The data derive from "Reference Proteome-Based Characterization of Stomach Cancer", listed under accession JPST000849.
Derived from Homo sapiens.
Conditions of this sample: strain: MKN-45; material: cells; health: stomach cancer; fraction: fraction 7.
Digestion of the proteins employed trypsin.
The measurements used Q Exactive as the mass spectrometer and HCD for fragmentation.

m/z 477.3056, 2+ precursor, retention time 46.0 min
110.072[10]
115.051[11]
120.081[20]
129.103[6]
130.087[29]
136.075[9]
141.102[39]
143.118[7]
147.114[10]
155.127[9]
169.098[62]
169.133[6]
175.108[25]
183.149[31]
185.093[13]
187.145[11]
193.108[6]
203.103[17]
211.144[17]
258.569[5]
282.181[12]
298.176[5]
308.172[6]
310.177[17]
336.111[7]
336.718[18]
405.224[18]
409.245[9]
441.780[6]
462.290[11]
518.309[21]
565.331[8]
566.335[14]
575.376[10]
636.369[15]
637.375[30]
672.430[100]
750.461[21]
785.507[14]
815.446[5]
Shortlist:
1. APLPLGHIK[Label:13C(6)15N(2)]: 99%
Mods: a heavy SILAC label on K9
Intensity explained: 56%
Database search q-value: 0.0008
Protein: Leukotriene A-4 hydrolase (LTA4H, P09960)
Precursor neutral mass: 952.597 Da
Stretches of unproven order: G6-I8
Matched peaks:
y1 155.127
y4 462.290
y5 575.376
y6 672.430
y6++ 336.718
y7 785.507
y8++ 441.780
b2 169.098
b3 282.181
a2 141.102
internal-PL-CO 183.149
internal-PL 211.144
internal-LGH 308.172
internal-PLGH 405.224
internal-PLGHI 518.309
imm H 110.072